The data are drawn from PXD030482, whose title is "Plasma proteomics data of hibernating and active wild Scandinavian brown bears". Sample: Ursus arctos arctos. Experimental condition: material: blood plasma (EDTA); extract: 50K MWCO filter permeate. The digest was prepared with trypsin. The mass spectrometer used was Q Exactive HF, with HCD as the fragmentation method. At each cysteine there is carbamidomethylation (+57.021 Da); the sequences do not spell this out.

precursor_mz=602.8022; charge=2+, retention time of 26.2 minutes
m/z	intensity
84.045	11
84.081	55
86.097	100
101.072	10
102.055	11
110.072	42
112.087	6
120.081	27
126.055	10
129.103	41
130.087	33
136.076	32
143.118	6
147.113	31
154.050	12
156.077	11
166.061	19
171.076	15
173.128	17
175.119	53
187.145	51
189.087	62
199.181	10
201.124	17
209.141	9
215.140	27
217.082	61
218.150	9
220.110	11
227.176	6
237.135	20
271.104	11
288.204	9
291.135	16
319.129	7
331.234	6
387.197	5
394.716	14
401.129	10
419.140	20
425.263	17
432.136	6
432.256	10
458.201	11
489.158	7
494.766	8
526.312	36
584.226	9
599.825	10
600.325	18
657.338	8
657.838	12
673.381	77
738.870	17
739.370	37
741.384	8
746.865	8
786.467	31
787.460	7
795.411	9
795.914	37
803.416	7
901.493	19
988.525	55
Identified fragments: 84.045 imm E-H2O, 86.097 imm L/I, 102.055 imm E, 110.072 imm H, 112.087 imm R-NH3, 120.081 imm F, 175.119 y1, 189.087 a2, 217.082 b2, 288.204 y2, 401.129 b4-H2O, 419.140 b4, 425.263 y3, 494.766 y8++, 526.312 y4, 673.381 y5, 786.467 y6, 901.493 y7, 988.525 y8
Putative IDs:
- SESDIFTHLR | 0.99
Modified residues: none
Chemical formula: C52H81N15O18
Theoretical neutral mass: 1203.5884 Da
Explained intensity: 47%
Measured neutral mass: 1203.590 Da
Order not shown by the fragments: S1-E2